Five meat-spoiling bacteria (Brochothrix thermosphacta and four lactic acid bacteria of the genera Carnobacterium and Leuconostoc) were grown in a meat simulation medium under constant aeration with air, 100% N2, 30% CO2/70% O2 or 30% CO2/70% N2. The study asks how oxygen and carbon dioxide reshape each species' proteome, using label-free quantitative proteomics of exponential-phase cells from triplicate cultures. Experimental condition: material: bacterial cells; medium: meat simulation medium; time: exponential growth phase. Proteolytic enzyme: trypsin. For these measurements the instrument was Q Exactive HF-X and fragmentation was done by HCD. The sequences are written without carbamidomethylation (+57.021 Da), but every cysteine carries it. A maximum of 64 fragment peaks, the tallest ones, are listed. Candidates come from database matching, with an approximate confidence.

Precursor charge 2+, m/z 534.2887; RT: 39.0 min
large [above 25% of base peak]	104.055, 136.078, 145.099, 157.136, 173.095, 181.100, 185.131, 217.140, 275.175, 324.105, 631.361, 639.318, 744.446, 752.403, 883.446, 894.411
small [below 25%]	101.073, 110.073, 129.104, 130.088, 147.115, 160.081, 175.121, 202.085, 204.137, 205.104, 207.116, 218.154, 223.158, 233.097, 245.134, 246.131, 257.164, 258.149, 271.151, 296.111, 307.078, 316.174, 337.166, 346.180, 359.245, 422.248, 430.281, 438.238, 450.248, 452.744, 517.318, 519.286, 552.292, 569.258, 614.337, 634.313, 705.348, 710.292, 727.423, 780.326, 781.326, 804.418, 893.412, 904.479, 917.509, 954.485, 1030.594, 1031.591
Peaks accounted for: 147.115 -> y1 +K; 275.175 -> y2 +Q; 438.238 -> y3 +Y; 639.318 -> y5 +SN; 752.403 -> y6 +I; 883.446 -> y7 +M; 954.485 -> y8 +A; 185.131 -> b2 +LA; 316.174 -> b3 +M; 129.104 -> y1-H2O; 130.088 -> y1-NH3; 257.164 -> y2-H2O; 258.149 -> y2-NH3; 157.136 -> a2; 101.073 -> imm(Q); 104.055 -> imm(M); 136.078 -> imm(Y)
Best match: LAMISNYQK
Est. probability: 0.99
Modifications: none; Precursor mass error: +13.8 ppm; Matched intensity: 40%; Backbone bonds with an ion: 7 of 8; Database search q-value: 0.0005; Observed mass: 1066.563 Da; Order taken from the database: S5-N6
Likely also present: MTAQHILVADEATAK, charge 3, m/z 533.62; its peaks: 218.154 -> y2; 233.097 -> b2; 519.286 -> y5; 569.258 -> b5; 634.313 -> y6; 705.348 -> y7; 804.418 -> y8; 917.509 -> y9; 1030.594 -> y10